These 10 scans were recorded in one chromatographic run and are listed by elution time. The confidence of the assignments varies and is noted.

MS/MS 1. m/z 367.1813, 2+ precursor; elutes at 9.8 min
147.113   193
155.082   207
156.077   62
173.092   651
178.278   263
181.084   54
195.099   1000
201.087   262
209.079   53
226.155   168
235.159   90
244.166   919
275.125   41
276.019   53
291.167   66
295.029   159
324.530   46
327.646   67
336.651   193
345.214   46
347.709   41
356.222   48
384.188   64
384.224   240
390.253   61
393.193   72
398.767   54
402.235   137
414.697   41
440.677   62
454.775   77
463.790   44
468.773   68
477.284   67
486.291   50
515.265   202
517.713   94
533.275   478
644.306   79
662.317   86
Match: AEMGTPK
Confidence: 99%
PTMs: none
Calculated mass: 732.3476 Da
Backbone bonds with an ion: 6 of 6
Order not shown by the fragments: none
Annotated peaks: y2 at 244.17, a2 at 173.09, y5 at 533.28, b2 at 201.09, y4-H2O at 384.22, y5-H2O at 515.27, y1 at 147.11, y2-H2O at 226.16, y4 at 402.24, y6 at 662.32, y6-H2O at 644.31, y3 at 345.21

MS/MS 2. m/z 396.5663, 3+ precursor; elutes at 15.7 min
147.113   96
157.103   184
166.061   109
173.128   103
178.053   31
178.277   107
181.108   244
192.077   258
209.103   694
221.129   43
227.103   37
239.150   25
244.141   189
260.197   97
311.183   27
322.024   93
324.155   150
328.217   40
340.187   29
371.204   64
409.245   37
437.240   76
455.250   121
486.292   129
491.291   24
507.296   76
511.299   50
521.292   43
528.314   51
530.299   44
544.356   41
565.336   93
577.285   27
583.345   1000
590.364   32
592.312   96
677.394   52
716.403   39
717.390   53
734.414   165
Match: RSPLGSVRSTK
Confidence: 99%
PTMs: none
Calculated mass: 1186.6782 Da
Backbone bonds with an ion: 6 of 10
Order not shown by the fragments: R1-S2, P3-L4, R8-T10
Annotated peaks: b2 at 244.14, y7 at 734.41, y1 at 147.11, y10-H2O^2 at 507.30, y7-NH3 at 717.39, y6 at 677.39, b5 at 511.30, b10^2 at 521.29, y7-H2O at 716.40, y5 at 590.36, y4 at 491.29

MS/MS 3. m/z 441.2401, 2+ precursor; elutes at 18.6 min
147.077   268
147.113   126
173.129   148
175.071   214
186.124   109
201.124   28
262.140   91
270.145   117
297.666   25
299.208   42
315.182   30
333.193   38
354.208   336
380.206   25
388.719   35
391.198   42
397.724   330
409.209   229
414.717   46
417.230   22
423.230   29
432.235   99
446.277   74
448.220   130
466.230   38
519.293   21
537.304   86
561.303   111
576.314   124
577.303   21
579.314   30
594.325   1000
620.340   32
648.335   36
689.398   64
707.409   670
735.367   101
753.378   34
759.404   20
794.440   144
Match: SSLGKFDK
Confidence: 99%
PTMs: none
Calculated mass: 880.4654 Da
Backbone bonds with an ion: 7 of 7
Protein match: GTPase-activating protein and VPS9 domain-containing protein 1 (GAPVD1, Q14C86)
Order not shown by the fragments: none
Annotated peaks: y5 at 594.33, y6 at 707.41, y6^2 at 354.21, y7^2 at 397.72, a2 at 147.08, y3 at 409.21, b2 at 175.07, int. SL-CO at 173.13, y7 at 794.44, int. GKFD at 448.22, y1 at 147.11, y5-H2O at 576.31, b3-H2O at 270.15, int. GK at 186.12, b7 at 735.37, p-H2O^2 at 432.24, y2 at 262.14, y4 at 537.30, int. LGKF at 446.28, y6-H2O at 689.40, y3-H2O at 391.20, int. LGK at 299.21, int. GKF at 333.19, y7-H2O^2 at 388.72, b6 at 620.34, int. SL at 201.12, y5^2 at 297.67, y5-NH3 at 577.30, y4-H2O at 519.29

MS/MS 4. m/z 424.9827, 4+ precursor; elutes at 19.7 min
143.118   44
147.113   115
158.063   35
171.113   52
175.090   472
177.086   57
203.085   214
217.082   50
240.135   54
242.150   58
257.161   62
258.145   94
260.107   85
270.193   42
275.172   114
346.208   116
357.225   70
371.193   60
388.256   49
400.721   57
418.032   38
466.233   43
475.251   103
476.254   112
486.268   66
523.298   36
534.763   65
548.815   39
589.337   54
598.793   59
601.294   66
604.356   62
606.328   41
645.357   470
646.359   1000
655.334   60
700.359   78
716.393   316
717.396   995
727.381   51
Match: RLSEDSSRHQLLQK
Confidence: 99%
PTMs: none
Calculated mass: 1695.9016 Da
Backbone bonds with an ion: 10 of 13
Protein match: Protein Mis18-alpha (MIS18A, Q9NYP9)
Order not shown by the fragments: R1-L2, S6-R8
Annotated peaks: y1 at 147.11, y2 at 275.17, y2-NH3 at 258.15, b3 at 357.23, b5 at 601.29, b4 at 486.27, b9^2 at 534.76, y2-H2O at 257.16, b11^2 at 655.33, b10^2 at 598.79, y3 at 388.26, b8^2 at 466.23, b2 at 270.19, y10^2 at 606.33, y9^2 at 548.82
Probable co-eluting peptide: MAGLEAQK (2+, m/z 424.22): b2 at 203.09, b3 at 260.11, y3 at 346.21, y4 at 475.25, y6 at 645.36, y7 at 716.39

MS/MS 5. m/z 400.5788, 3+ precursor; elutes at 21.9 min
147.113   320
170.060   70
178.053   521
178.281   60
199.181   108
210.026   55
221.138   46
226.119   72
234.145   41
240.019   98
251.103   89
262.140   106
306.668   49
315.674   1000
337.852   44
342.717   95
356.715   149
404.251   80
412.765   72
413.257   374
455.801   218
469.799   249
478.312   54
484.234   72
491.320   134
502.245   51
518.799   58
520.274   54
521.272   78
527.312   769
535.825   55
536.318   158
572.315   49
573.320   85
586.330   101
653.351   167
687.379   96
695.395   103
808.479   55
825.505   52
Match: RQRVTAILDK
Confidence: 99%
PTMs: none
Calculated mass: 1198.7146 Da
Backbone bonds with an ion: 5 of 9
Order not shown by the fragments: R1-R3, V4-A6
Annotated peaks: b9^2 at 527.31, b7^2 at 413.26, y1 at 147.11, b8^2 at 469.80, b6^2 at 356.72, y2 at 262.14, b6-NH3 at 695.40, b7-H2O^2 at 404.25, b9-NH3^2 at 518.80, b7-NH3 at 808.48, b7 at 825.51, b3^2 at 221.14

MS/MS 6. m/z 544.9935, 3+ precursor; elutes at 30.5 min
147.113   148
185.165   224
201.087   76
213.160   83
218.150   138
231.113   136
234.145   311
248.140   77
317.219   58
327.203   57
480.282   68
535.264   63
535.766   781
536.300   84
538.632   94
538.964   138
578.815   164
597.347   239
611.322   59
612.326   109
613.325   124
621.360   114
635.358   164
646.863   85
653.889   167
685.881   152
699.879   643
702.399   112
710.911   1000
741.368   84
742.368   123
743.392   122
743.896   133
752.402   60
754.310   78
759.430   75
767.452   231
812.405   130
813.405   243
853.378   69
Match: VLNLGQALERRVHK
Confidence: 90%
PTMs: none
Calculated mass: 1631.9584 Da
Backbone bonds with an ion: 5 of 13
Order not shown by the fragments: G5-H13
Annotated peaks: y12^2 at 710.91, y10^2 at 597.35, y13^2 at 767.45, a2 at 185.17, y11^2 at 653.89, y1 at 147.11, y12-NH3^2 at 702.40, b2 at 213.16, b5-NH3 at 480.28, b3 at 327.20

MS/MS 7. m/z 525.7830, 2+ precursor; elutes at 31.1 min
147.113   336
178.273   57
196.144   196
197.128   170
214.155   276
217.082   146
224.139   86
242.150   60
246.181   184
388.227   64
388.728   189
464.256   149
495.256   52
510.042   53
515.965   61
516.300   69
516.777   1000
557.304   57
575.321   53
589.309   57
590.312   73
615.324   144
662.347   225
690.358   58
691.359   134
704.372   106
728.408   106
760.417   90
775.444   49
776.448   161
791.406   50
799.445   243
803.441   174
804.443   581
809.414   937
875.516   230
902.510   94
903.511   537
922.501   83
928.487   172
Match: QIFSRLAES
Confidence: 99%
PTMs: none
Calculated mass: 1049.5506 Da
Backbone bonds with an ion: 4 of 8
Protein match: Exosome complex component RRP40 (EXOSC3, Q9NQT5)
Order not shown by the fragments: R5-S9
Annotated peaks: p-H2O^2 at 516.78, y7 at 809.41, a2 at 214.16, b7-NH3 at 799.45, y6 at 662.35, b8-NH3 at 928.49, b8-H2O^2 at 464.26, y2-H2O at 217.08, b5-NH3 at 615.32, b6-NH3 at 728.41, b2-H2O at 224.14, y8 at 922.50, b2 at 242.15, y5-H2O at 557.30, y5 at 575.32, y7-H2O at 791.41
Probable co-eluting peptide: FGLRDTIVK (2+, m/z 524.81): y1 at 147.11, y2 at 246.18, b5 at 589.31, b6 at 690.36, b7 at 803.44, b8 at 902.51

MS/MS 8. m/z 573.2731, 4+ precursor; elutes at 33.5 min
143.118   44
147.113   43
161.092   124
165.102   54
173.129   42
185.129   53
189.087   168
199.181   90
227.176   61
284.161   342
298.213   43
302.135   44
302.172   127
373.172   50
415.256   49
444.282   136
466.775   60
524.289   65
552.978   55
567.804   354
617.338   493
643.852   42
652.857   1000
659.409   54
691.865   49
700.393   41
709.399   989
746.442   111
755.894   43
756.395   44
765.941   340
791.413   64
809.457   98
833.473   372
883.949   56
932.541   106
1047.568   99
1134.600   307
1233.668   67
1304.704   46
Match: FC[Carbamidomethyl]SENAAQALHLGERMQEAK
Confidence: 90%
PTMs: carbamidomethylation on C2
Calculated mass: 2289.0630 Da
Backbone bonds with an ion: 5 of 19
Order not shown by the fragments: F1-E4, N5-A6, A9-A19
Annotated peaks: y14^2 at 791.41, y16^2 at 883.95, y12^2 at 691.87, y13^2 iso1 at 756.40, y13^2 at 755.89, y1 at 147.11
Probable co-eluting peptide: TSILAVSDVSSSKPSIK (3+, m/z 573.66): b2 at 189.09, b3 at 302.17, b4 at 415.26, y4 at 444.28, y6 at 659.41, y7 at 746.44, y8 at 833.47, y9 at 932.54, y10 at 1047.57, y11 at 1134.60, y12 at 1233.67, y13 at 1304.70

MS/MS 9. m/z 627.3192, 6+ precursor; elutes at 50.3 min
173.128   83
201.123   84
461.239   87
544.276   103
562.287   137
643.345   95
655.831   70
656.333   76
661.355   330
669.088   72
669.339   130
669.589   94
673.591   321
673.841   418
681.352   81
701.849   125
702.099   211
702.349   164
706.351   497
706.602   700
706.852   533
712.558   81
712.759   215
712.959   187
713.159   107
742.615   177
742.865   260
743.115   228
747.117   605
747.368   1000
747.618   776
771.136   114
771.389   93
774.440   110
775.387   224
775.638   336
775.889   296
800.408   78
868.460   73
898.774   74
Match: LSPTYVLYMAC[Carbamidomethyl]RYVLSNQYRPDISPTERTHK
Confidence: 60%
Next best: another sequence or form (40%)
Annotated peaks: b6 at 661.36, b5 at 562.29, b7 at 774.44, b5-H2O at 544.28, b6-H2O at 643.35, b2 at 201.12, a2 at 173.13, y17^3 at 681.35, y13^2 at 800.41, y7 at 868.46

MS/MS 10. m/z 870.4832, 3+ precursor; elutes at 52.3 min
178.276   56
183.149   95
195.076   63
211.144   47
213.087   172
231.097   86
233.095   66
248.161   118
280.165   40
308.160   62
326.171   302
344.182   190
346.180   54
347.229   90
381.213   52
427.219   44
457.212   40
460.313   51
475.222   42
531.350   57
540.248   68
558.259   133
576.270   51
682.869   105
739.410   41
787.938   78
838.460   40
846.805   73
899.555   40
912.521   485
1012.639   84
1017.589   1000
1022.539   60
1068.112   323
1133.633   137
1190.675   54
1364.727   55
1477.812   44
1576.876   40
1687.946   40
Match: ETLMTPIPFARPQDLGPTIAIVTK
Confidence: 90%
PTMs: none
Calculated mass: 2608.4298 Da
Backbone bonds with an ion: 11 of 23
Protein match: TBC1 domain family member 5 (TBC1D5, Q92609)
Order not shown by the fragments: E1-T2, P6-I7, P8-D14, G16-I19, T23-K24
Annotated peaks: y19^2 at 1017.59, y17^2 at 912.52, y20^2 at 1068.11, b3-H2O at 326.17, b3 at 344.18, b2-H2O at 213.09, y21^2 at 1133.63, b5-H2O at 558.26, y2 at 248.16, int. PI-CO at 183.15, y3 at 347.23, b2 at 231.10, y10 at 1012.64, int. MT at 233.10, y5 at 531.35, int. TLM at 346.18, y4 at 460.31, b5 at 576.27, int. PI at 211.14, b4 at 475.22, b4-H2O at 457.21, y9 at 899.56

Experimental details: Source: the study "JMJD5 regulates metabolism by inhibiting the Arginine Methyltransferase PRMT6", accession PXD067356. The study covers Homo sapiens and Mus musculus. Recorded for this sample: genotype: JMJD5 catalytically dead mutant. Protein cleavage by trypsin. Instrument: Orbitrap Fusion Lumos (fragmentation by HCD).